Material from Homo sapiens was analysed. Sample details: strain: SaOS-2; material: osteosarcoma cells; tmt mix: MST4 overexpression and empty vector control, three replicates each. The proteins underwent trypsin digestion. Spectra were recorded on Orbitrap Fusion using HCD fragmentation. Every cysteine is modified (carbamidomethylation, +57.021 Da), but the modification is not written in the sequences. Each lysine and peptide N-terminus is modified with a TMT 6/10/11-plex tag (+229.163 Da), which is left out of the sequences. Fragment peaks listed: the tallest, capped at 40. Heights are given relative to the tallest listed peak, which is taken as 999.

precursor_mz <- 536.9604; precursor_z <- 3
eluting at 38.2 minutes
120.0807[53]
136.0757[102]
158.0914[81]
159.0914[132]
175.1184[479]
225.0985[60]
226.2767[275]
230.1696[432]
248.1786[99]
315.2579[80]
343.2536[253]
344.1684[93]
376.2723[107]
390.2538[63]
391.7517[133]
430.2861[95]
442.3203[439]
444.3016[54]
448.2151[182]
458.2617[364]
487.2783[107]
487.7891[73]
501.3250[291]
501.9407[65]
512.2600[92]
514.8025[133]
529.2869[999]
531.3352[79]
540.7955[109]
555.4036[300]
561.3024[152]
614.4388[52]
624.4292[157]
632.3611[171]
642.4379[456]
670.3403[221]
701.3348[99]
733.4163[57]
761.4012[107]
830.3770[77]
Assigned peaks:
175.1184  y1 +R
529.2869  y4 +PAW
701.3348  y6 +GD
830.3770  y7 +E
343.2536  b1 +L
442.3203  b2 +V
555.4036  b3 +I
642.4379  b4 +S
390.2538  b5^2 +H
540.7955  b8^2 +EGD
158.0914  y1-NH3
344.1684  y2-NH3
512.2600  y4-NH3
624.4292  b4-H2O
315.2579  a1
614.4388  a4
225.0985  internal SH
159.0914  imm(W)
230.1696  intact tag
Interpretation: LVISHEGDPAWR
Confidence: 99%
Alternatives: none close
PTMs: only the fixed ones
Elemental formula: C70[13C]4H114N19[15N]O20
Calculated monoisotopic mass: 1607.8623 Da
Explained intensity: 60%
Source protein: Pecanex-like protein 3 (PCNX3, Q9H6A9)
Taxon: Homo sapiens